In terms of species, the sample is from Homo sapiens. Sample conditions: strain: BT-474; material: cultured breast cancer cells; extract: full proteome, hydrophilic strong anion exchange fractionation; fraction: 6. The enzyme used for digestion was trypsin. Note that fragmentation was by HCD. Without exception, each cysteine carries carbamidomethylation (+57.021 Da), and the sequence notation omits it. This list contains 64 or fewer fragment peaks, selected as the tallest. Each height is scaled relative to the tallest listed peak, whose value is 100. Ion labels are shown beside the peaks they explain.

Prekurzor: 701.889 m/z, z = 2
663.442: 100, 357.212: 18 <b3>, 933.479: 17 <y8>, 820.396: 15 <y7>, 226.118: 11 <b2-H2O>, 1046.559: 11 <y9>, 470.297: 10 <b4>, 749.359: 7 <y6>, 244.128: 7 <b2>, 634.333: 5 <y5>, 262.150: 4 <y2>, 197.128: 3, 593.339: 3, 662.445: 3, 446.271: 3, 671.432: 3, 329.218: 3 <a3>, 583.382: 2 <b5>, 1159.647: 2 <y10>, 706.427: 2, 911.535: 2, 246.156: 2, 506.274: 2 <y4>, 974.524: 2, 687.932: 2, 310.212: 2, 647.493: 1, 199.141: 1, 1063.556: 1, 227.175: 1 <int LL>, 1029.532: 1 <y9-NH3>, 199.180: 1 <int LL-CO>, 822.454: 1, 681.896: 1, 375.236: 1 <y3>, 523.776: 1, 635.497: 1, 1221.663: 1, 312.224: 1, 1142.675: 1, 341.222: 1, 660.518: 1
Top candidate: [+43.0058]-TVLLLADQMISR
How sure: 99%
Calculated mass: 1401.7650 Da; Explained intensity: 46%; Bond coverage: 9 of 11; Precursor neutral mass: 1401.763 Da